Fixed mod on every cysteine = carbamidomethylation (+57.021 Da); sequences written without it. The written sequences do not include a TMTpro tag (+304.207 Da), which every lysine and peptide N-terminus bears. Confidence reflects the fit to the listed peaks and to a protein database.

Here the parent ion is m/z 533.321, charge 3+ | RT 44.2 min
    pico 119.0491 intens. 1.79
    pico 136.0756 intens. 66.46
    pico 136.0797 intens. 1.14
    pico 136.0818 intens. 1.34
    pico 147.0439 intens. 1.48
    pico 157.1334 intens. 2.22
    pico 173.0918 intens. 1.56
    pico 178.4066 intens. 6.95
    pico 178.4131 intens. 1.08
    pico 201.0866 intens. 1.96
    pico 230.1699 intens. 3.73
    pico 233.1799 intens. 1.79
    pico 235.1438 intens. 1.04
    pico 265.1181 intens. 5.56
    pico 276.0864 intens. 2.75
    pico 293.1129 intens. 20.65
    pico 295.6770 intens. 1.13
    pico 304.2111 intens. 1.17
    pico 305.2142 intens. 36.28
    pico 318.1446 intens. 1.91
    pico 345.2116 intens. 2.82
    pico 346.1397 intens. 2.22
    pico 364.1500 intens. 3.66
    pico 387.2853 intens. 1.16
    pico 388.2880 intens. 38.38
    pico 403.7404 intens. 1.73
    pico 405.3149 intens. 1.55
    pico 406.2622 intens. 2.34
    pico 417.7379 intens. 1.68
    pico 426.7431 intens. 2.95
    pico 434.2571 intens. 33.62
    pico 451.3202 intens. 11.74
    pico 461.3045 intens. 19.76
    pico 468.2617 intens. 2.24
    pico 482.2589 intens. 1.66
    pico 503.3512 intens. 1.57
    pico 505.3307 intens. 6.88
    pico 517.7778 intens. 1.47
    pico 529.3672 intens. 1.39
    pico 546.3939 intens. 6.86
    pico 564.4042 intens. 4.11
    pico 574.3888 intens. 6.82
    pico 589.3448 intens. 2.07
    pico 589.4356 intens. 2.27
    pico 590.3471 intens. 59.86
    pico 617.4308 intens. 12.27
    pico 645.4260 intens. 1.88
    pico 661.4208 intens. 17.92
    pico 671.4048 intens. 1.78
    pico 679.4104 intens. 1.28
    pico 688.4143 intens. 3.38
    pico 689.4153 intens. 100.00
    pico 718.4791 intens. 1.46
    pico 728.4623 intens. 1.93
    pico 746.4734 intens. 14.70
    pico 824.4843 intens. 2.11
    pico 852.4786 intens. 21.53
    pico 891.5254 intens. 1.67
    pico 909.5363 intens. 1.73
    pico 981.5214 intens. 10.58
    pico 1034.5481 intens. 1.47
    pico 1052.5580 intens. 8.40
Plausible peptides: unknown

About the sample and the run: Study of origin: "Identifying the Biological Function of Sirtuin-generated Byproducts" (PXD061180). Derived from Homo sapiens. Experimental condition: strain: HCT116; material: cell lysate; extract: soluble fraction after 48-58 °C heat gradient; multiplexed treatments: water control, O-acetyl-ADP-ribose, ADP-ribose, nicotinamide, NAD, AMP (1 mM each). Proteins were proteolysed with trypsin. The mass spectrometer used was Orbitrap Fusion Lumos, with HCD as the fragmentation method.